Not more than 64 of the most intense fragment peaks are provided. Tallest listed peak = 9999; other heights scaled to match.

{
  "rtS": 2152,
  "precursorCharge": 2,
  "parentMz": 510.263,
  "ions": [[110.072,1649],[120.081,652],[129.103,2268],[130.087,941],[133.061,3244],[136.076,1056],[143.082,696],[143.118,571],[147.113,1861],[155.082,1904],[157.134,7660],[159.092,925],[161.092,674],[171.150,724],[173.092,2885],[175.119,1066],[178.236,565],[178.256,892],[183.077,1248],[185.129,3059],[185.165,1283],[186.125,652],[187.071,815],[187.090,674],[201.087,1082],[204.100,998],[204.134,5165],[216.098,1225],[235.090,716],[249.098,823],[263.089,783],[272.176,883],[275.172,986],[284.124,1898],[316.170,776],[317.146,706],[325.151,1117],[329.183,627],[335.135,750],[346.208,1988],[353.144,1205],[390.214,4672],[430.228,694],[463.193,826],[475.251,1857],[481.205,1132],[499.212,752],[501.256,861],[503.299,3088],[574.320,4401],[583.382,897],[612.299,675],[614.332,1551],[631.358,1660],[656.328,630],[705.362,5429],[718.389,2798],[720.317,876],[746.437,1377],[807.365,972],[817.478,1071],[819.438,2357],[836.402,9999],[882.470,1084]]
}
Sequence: EATSQLWGK
Confidence: confident, 99%
Other possibilities: n/a
Theoretical neutral mass: 1018.5084 Da
Matched intensity: 36%
Bond coverage: 7 of 8
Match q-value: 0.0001
Protein's organism: Moorella thermoacetica
Order not fixed by the main ion series: E1-A2
Identified fragments:
y1	147.113
y2	204.134
y3	390.214
y4	503.299
y5	631.358
y6	718.389
y7	819.438
b2	201.087
y1-H2O	129.103
y1-NH3	130.087
y2-H2O	186.125
y5-NH3	614.332
b2-H2O	183.077
b3-H2O	284.124
b5-H2O	499.212
b6-H2O	612.299
a2	173.092
precursor-H2O++	501.256
int(TSQ)	317.146
int(SQL)	329.183
int(TSQL)	430.228
Imm-W	159.092

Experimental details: The sample analysed here came from Moorella thermoacetica ATCC 39073. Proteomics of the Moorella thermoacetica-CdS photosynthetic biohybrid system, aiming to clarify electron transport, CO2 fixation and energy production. Sample details: strain: ATCC 39073. The peptides result from digestion with trypsin. Instrument and fragmentation method: Orbitrap Fusion Lumos, HCD.